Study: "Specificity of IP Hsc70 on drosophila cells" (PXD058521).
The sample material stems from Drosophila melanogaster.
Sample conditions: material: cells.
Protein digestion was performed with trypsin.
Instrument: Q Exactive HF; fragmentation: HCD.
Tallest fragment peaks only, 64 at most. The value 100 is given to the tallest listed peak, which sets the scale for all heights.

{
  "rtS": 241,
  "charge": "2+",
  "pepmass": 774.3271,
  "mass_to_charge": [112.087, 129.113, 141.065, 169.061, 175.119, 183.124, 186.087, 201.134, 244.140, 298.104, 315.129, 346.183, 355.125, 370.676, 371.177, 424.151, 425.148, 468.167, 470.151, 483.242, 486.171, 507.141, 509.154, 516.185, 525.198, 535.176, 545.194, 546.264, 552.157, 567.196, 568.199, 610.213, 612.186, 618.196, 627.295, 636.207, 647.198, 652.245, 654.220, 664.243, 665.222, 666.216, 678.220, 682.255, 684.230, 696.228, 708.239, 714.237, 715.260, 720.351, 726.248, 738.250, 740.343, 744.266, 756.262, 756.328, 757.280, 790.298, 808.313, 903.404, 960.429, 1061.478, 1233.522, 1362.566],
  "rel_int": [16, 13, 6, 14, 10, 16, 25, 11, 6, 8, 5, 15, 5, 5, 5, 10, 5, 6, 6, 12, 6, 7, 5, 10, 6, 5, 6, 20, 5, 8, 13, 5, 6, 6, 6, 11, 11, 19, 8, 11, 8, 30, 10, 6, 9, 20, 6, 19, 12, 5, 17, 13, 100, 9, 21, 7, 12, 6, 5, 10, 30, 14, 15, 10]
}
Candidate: GQEGDTGYP[+15.9949]GSHGNR, probability 0.90
Mods: oxidation on P9
Formula: C61H90N22O26
Theoretical neutral mass: 1546.6397 Da
Mass error: -0.0 ppm
Bond coverage: 10 of 14
Observed mass: 1546.640 Da
Fragment ions:
112.087	immonium R-NH3
129.113	immonium R
169.061	b2-NH3
175.119	y1
186.087	b2
298.104	b3-NH3
315.129	b3
346.183	y3
355.125	b4-NH3
370.676	y7++
470.151	b5-NH3
483.242	y4
627.295	y6
740.343	y7
790.298	b8-H2O
808.313	b8
903.404	y8
960.429	y9
1061.478	y10
1233.522	y12
1362.566	y13